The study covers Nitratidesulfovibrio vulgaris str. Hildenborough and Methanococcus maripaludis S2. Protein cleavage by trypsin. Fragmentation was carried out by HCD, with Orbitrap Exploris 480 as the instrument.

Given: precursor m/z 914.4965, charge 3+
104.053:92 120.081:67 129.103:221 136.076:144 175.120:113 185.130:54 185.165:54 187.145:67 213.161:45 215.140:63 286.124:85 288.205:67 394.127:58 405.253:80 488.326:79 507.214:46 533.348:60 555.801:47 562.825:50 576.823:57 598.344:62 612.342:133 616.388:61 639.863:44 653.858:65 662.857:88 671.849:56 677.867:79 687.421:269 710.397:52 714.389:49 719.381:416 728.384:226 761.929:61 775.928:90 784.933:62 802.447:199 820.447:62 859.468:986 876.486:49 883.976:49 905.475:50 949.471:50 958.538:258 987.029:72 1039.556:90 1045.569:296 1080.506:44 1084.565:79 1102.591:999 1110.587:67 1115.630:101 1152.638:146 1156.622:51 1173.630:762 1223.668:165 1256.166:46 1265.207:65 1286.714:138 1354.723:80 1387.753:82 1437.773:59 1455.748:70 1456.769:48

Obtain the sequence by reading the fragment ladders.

The precursor appears at m/z 914.4965 with charge 3+; its neutral mass is 2740.468 Da.

y series (read from the C-terminus; start 19.018, water plus a proton):
y1 175.120: +156.102 = R
y2 288.205: +113.085 = L/I
y4 488.326: +200.121 = maybe L/I + S, or T + V; order not shown
y5 616.388: +128.062 = Q
y6 687.421: +71.033 = A
y7 802.447: +115.026 = D
y8 859.468: +57.021 = G
y9 958.538: +99.070 = V
y10 1045.569: +87.031 = S
y11 1102.591: +57.022 = G
y12 1173.630: +71.039 = A
y13 1286.714: +113.084 = L/I
y14 1387.753: +101.039 = T
From the last y ion to the intact peptide (MH+): 1353.72 = a stretch that the mass alone does not identify

b ladder as read from the N-terminus, with a proton (1.007) as the base:
b? 405.253: +404.246 = a stretch that the mass alone does not identify
b? 533.348: +128.095 = K
b? 876.486: +343.138 = a stretch that the mass alone does not identify
b? 1039.556: +163.070 = Y
b? 1152.638: +113.082 = L/I
b? 1223.668: +71.030 = A
b? 1354.723: +131.055 = M

From these steps alone: <404.246>K<343.138>YLAMTLAGSVGDAQ<200.121>LR. Mass does not tell L from I, so L stands for either.

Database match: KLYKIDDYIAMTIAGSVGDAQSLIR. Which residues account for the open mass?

KLY weighs 404.242, for the gap of 404.246.
IDD weighs 343.138, for the gap of 343.138.
SL weighs 200.116, for the gap of 200.121.
The peptide's calculated mass is 2740.447 Da.

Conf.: very high, 99%
What each peak is: [(104.053, "imm. M"), (136.076, "imm. Y"), (175.120, "y1"), (185.130, "internal-IA"), (187.145, "internal-TI-CO"), (215.140, "internal-TI"), (288.205, "y2"), (394.127, "internal-DDY"), (405.253, "b3"), (488.326, "y4"), (507.214, "internal-IDDY"), (533.348, "b4"), (576.823, "b9^2"), (612.342, "b10^2"), (616.388, "y5"), (677.867, "b11^2"), (687.421, "y6"), (719.381, "b12-H2O^2"), (728.384, "b12^2"), (775.928, "b13-H2O^2"), (784.933, "b13^2"), (802.447, "y7"), (820.447, "b14^2"), (859.468, "y8"), (876.486, "b7"), (958.538, "y9"), (1039.556, "b8"), (1045.569, "y10"), (1102.591, "y11"), (1152.638, "b9"), (1173.630, "y12"), (1223.668, "b10"), (1286.714, "y13"), (1354.723, "b11"), (1387.753, "y14"), (1455.748, "b12")]